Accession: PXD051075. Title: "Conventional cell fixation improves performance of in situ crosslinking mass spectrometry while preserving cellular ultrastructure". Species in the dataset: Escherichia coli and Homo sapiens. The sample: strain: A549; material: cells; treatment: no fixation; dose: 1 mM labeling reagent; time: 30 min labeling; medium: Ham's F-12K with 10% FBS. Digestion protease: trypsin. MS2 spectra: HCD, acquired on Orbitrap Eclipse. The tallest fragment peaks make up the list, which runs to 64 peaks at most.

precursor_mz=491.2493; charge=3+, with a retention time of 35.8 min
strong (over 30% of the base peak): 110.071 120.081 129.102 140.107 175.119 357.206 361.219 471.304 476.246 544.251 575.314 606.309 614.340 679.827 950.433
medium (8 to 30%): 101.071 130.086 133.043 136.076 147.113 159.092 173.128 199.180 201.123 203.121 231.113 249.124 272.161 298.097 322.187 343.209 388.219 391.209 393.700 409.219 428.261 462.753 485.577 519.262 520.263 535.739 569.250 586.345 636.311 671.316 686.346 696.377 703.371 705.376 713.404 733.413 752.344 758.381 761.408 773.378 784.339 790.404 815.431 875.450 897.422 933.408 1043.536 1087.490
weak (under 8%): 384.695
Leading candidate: LSK(+56.03)HC(+57.02)SQVDSVR (90%)
Modified residues: propionylation on K3 and carbamidomethylation on C5
Chemical formula: C60H102N20O21S
Precursor error: +0.8 ppm
Cleavages seen: 10 of 11
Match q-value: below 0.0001
Protein: Src substrate cortactin (CTTN, Q14247)
Position in protein: 108-119
Protein's organism: Homo sapiens
Precursor neutral mass: 1470.726 Da
Residues the ladder does not order: S10-V11
Fragment assignments: y1 at 175.119 | y3 at 361.219 | y4 at 476.246 | y5 at 575.314 | y6 at 703.371 | y7 at 790.404 | y8 at 950.433 | y9 at 1087.490 | y9²⁺ at 544.251 | y10²⁺ at 636.311 | y11²⁺ at 679.827 | b2 at 201.123 | b7 at 897.422 | y3-H2O at 343.209 | y6-NH3 at 686.346 | y7-NH3 at 773.378 | y8-NH3 at 933.408 | y9-NH3²⁺ at 535.739 | y11-NH3²⁺ at 671.316 | b6-NH3 at 752.344 | a2 at 173.128 | p-NH3³⁺ at 485.577 | int. SK(+56.03) at 272.161 | int. HC(+57.02) at 298.097 | int. K(+56.03)H at 322.187 | int. SK(+56.03)H-H2O at 391.209 | int. SK(+56.03)H at 409.219 | int. SK(+56.03)HC(+57.02) at 569.250 | imm. Q at 101.071 | imm. H at 110.071 | imm. C(cam) at 133.043